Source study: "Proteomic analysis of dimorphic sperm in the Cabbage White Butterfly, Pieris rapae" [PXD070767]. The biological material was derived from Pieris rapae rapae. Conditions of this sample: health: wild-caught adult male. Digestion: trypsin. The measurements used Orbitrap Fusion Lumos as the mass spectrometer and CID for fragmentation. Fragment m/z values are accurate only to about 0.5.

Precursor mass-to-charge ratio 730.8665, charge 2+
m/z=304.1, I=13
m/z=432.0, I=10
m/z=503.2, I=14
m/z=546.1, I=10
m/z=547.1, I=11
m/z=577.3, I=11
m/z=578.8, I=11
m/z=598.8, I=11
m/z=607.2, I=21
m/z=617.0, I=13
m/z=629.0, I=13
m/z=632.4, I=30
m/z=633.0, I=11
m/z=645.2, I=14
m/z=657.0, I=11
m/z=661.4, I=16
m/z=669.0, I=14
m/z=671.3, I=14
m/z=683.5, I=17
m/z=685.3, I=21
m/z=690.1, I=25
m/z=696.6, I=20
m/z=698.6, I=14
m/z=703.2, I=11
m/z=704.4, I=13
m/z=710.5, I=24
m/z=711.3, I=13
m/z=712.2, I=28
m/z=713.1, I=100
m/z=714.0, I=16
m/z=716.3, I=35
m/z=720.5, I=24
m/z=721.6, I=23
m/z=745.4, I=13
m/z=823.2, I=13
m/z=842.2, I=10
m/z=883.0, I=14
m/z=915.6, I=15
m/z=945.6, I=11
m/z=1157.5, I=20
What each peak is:
* 503.2 = y4
* 632.4 = y5 +E
* 745.4 = y6 +I
* 915.6 = y8 +GL
* 1157.5 = y10 +LE
* 304.1 = b2 +(+57.02)-MD
* 546.1 = b4 +LE
* 716.3 = b6 +GL
Peptide matches:
1. (+57.02)-MDLEGLIENELK (confidence 0.40)